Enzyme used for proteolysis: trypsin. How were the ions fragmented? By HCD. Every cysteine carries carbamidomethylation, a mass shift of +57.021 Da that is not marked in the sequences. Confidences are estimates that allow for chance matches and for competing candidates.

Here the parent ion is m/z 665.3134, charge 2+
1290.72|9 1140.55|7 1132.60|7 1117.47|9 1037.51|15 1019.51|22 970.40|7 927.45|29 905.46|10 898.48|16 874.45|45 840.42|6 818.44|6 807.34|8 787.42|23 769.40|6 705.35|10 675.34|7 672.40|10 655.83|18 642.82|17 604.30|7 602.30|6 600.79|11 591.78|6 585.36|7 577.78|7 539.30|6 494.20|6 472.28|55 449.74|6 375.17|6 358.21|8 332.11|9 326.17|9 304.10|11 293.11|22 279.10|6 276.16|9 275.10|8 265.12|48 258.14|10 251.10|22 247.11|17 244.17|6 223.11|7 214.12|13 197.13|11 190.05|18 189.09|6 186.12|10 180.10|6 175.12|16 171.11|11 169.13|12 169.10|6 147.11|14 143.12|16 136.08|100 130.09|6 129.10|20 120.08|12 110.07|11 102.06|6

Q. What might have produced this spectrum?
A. EYYSN(+0.98)SLPVEK [0.99]

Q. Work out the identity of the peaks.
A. [(147.11, "y1"), (276.16, "y2"), (472.28, "y4"), (585.36, "y5"), (672.40, "y6"), (787.42, "y7"), (874.45, "y8"), (1037.51, "y9"), (600.79, "y10^2"), (293.11, "b2"), (129.10, "y1-18"), (130.09, "y1-17"), (258.14, "y2-18"), (769.40, "y7-18"), (1019.51, "y9-18"), (591.78, "y10-18^2"), (275.10, "b2-18"), (102.06, "a1"), (265.12, "a2"), (169.13, "int(PV-28)"), (197.13, "int(PV)"), (223.11, "int(YS-28)"), (251.10, "int(YS)"), (326.17, "int(PVE)"), (136.08, "immonium Y")]